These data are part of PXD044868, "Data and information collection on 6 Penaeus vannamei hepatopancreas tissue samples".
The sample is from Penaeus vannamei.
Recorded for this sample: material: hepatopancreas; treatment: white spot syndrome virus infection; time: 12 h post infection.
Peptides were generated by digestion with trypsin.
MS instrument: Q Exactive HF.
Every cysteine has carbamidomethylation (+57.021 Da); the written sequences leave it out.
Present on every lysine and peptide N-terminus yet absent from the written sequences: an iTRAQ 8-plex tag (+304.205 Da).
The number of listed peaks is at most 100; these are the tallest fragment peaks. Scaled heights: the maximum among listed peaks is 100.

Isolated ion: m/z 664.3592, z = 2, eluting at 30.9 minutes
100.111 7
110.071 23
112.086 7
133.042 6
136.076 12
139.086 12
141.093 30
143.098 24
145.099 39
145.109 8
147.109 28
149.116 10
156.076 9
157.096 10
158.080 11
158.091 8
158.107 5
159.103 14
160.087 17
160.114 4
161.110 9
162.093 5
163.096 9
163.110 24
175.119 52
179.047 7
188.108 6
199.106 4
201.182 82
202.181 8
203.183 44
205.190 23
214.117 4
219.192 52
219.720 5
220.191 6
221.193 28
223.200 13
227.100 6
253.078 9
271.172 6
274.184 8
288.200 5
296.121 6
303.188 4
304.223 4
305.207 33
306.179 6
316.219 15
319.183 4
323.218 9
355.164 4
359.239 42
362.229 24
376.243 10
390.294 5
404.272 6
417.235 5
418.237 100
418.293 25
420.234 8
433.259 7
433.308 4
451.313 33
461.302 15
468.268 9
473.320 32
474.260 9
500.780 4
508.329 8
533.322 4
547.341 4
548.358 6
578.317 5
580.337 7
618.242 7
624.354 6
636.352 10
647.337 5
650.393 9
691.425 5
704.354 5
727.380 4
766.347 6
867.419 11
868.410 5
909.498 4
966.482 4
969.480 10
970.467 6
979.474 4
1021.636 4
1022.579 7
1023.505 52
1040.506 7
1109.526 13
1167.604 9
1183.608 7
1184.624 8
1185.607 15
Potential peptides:
1) GVYTEDALR: 99%
Mods: only the fixed ones
Theoretical neutral mass: 1326.7086 Da
Intensity explained: 17%
Bonds covered: 7 of 8
Precursor neutral mass: 1326.704 Da
Peaks accounted for: y1 (175.119) | y2 (288.200) | y3 (359.239) | y4 (474.260) | y6 (704.354) | y7 (867.419) | y8 (966.482) | b1 (362.229) | b2 (461.302) | b3 (624.354) | b6 (969.480) | b7 (1040.506) | y1-NH3 (158.091) | y2-NH3 (271.172) | a2 (433.308) | imm R-NH3 (112.086) | imm Y (136.076)